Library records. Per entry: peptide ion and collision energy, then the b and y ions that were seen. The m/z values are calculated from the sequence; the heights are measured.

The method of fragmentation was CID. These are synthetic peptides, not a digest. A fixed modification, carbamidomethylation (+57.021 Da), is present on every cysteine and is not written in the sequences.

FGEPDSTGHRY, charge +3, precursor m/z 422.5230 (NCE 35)
182.081 4 y1
205.097 25 b2
266.635 3 y4 2+
317.159 6 y5 2+
334.140 20 b3
338.182 2 y2
360.675 19 y6 2+
466.715 100 y8 2+
475.241 3 y3
531.236 26 y9 2+
532.263 8 y4
542.744 2 b10 2+
546.219 5 b5
559.747 79 y10 2+
633.251 2 b6
720.342 3 y6

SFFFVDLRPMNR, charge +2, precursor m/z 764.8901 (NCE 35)
235.108 3 b2
289.162 2 y2
382.176 10 b3
393.724 100 y6 2+
420.202 1 y3
451.237 3 y7 2+
500.771 9 y8 2+
506.766 2 b8 2+
517.255 47 y4
529.245 7 b4
555.293 3 b9 2+
574.306 6 y9 2+
620.813 4 b10 2+
628.313 7 b5
647.840 8 y10 2+
673.356 5 y5
677.834 4 b11 2+
721.374 20 y11 2+
743.340 23 b6
786.440 35 y6
856.424 2 b7
901.467 4 y7
1000.536 2 y8
1012.525 21 b8
1147.604 3 y9
1240.618 2 b10
1294.672 1 y10
1354.661 11 b11

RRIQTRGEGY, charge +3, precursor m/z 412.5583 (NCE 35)
157.108 19 b2 2+
182.081 100 y1
239.103 71 y2
277.680 10 b4 2+
313.210 43 b2
328.204 10 b5 2+
405.691 81 y7 2+
426.294 62 b3
499.286 24 b8 2+
527.797 14 b9 2+
540.283 5 y9 2+
554.352 10 b4
581.268 10 y5
682.315 24 y6
810.374 5 y7
923.458 14 y8

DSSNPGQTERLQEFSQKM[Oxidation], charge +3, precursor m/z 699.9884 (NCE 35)
404.141 4 b4
509.239 3 y4
591.800 2 y9 2+
593.278 2 b11 2+
656.307 12 y5
657.308 5 b12 2+
686.274 2 b7
706.846 4 y11 2+
721.829 3 b13 2+
770.875 2 y12 2+
785.350 4 y6
787.322 1 b8
795.363 3 b14 2+
799.386 8 y13 2+
838.879 7 b15 2+
847.912 100 y14 2+
902.908 2 b16 2+
904.933 15 y15 2+
913.408 2 y7
948.449 15 y16 2+
966.956 4 b17 2+